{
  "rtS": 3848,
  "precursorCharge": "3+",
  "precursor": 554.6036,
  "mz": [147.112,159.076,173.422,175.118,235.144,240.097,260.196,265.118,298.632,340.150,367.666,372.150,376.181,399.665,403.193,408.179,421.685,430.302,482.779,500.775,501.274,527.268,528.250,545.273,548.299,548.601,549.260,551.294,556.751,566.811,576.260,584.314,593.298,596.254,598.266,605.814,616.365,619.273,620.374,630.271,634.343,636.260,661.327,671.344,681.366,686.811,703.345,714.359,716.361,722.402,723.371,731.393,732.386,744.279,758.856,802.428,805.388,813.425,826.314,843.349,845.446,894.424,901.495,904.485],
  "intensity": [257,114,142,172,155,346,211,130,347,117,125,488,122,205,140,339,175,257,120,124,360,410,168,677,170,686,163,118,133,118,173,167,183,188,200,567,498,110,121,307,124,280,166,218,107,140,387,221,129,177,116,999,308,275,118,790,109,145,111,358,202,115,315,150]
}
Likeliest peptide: QQGYHM(+15.99)VADGEGLIK
Chance of being right: 0.99
Close rivals: none close
Mods: oxidation on M6
Chemical formula: C71H112N20O24S
Error: +0.6 ppm
Residues whose order the peaks leave open: G3-Y4, H5-M6, G10-E11, G12-L13
Matched peaks:
y1	147.112
b2-17	240.097
y2	260.196
b5-18(2+)	298.632
b6-18(2+)	372.150
b7-18(2+)	421.685
y4	430.302
prec-18(3+)	548.601
y11(2+)	593.298
b5-18	596.254
y6	616.365
b12-18(2+)	636.260
y13-64(2+)	671.344
y13(2+)	703.345
y7-17	714.359
y7	731.393
b6-17	744.279
y14-17(2+)	758.856
y8	802.428
b7-17	843.349
y9	901.495

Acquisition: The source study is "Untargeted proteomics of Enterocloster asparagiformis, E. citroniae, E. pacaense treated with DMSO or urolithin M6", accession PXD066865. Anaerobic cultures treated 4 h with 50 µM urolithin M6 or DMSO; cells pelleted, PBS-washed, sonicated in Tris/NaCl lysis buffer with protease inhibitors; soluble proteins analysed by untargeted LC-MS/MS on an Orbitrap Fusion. Recorded for this sample: material: cell lysate; treatment: vehicle (DMSO); time: 4 h. enzyme=trypsin. The mass spectrometer used for acquisition was Orbitrap Fusion.